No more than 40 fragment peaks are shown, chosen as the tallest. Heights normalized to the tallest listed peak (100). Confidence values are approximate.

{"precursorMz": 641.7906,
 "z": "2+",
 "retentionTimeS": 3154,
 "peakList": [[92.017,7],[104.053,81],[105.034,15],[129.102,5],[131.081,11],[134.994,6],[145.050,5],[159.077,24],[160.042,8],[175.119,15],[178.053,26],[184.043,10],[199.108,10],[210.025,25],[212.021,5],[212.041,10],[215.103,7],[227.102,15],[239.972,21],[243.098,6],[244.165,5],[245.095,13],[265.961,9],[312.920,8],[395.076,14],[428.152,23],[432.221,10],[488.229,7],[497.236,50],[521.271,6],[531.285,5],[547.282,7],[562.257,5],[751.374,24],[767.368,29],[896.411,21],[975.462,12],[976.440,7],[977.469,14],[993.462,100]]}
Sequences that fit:
1. SAMP(+15.99)EGYVQER (99%)
PTMs: oxidation on P4; Formula: C53H83N15O20S; Error: +0.5 ppm; Bond coverage: 6 of 10; Organism: Aequorea victoria
Explained peaks: 104.053 is imm(M); 131.081 is a2; 159.077 is b2; 175.119 is y1; 215.103 is int. P(+15.99)E-CO; 243.098 is int. P(+15.99)E; 245.095 is int. MP(+15.99); 432.221 is y3; 488.229 is y8-H2O²⁺; 497.236 is y8²⁺; 531.285 is y4; 751.374 is y6; 975.462 is y8-H2O; 976.440 is y8-NH3; 993.462 is y8

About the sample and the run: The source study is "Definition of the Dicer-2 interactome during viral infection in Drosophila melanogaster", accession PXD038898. The origin of the sample is Drosophila melanogaster. The sample: material: whole adult flies; extract: anti-GFP immunoprecipitate. Proteins were digested with trypsin. The instrument used was Q Exactive.